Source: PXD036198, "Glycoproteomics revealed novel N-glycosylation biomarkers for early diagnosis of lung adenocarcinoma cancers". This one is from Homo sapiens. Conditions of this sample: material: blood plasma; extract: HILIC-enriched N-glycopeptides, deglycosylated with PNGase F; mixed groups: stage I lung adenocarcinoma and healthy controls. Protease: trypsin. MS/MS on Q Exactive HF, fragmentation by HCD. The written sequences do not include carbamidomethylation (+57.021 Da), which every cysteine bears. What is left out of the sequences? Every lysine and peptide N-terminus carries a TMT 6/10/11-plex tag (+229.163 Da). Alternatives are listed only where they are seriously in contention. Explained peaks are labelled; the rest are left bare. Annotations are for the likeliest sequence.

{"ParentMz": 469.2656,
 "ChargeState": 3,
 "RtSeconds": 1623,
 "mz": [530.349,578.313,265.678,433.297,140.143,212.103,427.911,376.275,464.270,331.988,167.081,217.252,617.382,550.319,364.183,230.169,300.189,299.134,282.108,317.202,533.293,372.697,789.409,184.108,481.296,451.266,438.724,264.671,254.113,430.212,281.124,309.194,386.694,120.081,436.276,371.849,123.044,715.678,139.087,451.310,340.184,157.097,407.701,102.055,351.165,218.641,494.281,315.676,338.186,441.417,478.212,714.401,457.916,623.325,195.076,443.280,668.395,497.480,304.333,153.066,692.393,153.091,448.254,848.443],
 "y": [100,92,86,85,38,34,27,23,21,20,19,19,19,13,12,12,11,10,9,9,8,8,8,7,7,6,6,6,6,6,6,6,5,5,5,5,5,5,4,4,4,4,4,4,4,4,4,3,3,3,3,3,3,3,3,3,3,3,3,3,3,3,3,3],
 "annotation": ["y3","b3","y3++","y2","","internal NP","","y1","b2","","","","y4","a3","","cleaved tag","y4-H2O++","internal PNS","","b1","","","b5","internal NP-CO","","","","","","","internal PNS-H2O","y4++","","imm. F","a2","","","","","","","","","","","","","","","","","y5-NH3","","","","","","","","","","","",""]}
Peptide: SFNPNSPGK
Confidence: near certain
Mods: only the fixed ones
Error: -1.2 ppm
Explained intensity: 65%
Bonds covered: 7 of 8
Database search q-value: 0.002
Residues the ladder does not order: P4-N5